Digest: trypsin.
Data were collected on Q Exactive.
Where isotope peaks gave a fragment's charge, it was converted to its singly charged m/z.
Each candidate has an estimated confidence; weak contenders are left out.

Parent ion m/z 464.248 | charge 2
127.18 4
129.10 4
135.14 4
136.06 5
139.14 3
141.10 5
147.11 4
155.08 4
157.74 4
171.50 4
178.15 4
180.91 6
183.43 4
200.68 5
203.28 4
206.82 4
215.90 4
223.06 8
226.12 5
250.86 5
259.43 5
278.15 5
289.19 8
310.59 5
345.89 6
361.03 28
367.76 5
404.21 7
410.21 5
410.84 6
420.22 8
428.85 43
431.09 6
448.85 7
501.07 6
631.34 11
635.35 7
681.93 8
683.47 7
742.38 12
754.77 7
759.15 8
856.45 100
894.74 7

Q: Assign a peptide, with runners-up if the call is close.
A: APQNLDAAK, probability 98%

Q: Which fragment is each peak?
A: 856.45 = y8 | 742.38 = y7-NH3 | 631.34 = y6 | 289.19 = y3 | 420.22 = y8-NH3++ | 404.21 = y4 | 141.10 = a2 | 147.11 = y1 | 129.10 = y1-H2O

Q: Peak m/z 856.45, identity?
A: Peak at m/z 856.45, assigned y8: the last 8 residues (PQNLDAAK), charge 1+.